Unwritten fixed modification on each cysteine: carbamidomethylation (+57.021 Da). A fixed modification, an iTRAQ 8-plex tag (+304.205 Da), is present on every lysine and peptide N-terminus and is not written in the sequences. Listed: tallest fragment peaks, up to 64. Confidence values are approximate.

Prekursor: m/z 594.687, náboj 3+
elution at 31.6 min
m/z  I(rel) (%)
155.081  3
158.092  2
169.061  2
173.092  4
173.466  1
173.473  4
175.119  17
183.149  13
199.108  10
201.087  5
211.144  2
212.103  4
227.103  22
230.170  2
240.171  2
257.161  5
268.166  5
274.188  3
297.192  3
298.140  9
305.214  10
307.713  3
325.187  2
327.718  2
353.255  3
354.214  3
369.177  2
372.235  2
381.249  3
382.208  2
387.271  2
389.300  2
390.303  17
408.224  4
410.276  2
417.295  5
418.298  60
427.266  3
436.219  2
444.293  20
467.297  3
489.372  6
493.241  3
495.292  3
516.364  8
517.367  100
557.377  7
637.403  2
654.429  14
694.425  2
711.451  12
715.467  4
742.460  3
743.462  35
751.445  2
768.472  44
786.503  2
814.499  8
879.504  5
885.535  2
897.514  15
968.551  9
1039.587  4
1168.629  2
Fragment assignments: 175.119 -> y(1) +R, 274.188 -> y(2) +V, 387.271 -> y(3) +L, 444.293 -> y(4) +G, 557.377 -> y(5) +I, 654.429 -> y(6) +P, 327.718 -> y(6)²⁺, 711.451 -> y(7) +G, 768.472 -> y(8) +G, 897.514 -> y(9) +E, 968.551 -> y(10) +A, 1039.587 -> y(11) +A, 1168.629 -> y(12) +E, 418.298 -> b(1) +I, 517.367 -> b(2) +V, 743.462 -> b(4) +PE, 814.499 -> b(5) +A, 885.535 -> b(6) +A, 158.092 -> y(1)-NH3, 257.161 -> y(2)-NH3, 427.266 -> y(4)-NH3, 637.403 -> y(6)-NH3, 694.425 -> y(7)-NH3, 751.445 -> y(8)-NH3, 879.504 -> y(9)-H2O, 390.303 -> a(1), 489.372 -> a(2), 715.467 -> a(4), 786.503 -> a(5), 155.081 -> internal GP, 173.092 -> internal EA-CO, 183.149 -> internal PI-CO, 199.108 -> internal PE-CO, 201.087 -> internal EA, 211.144 -> internal PI, 212.103 -> internal GGP, 227.103 -> internal PE, 268.166 -> internal GPI, 298.140 -> internal PEA, 325.187 -> internal GGPI, 369.177 -> internal PEAA, 381.249 -> internal PIGL, 305.214 -> whole tag
Potential peptides:
- IVPEAAEGGPIGLVR (confidence 0.99)
Modifications: only the fixed ones
Calculated mass: 1781.0354 Da
Share of listed intensity explained: 89%
Cleavages seen: 14 of 14
Protein match: Dihydroxy-acid dehydratase, mitochondrial (ILV3, P39522)
Organism: Saccharomyces cerevisiae
Neutral mass: 1781.039 Da

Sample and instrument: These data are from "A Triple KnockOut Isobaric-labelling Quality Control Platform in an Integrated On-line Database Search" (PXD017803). Source organism: Saccharomyces cerevisiae. Protease for the digest: trypsin. Dissociation method: HCD.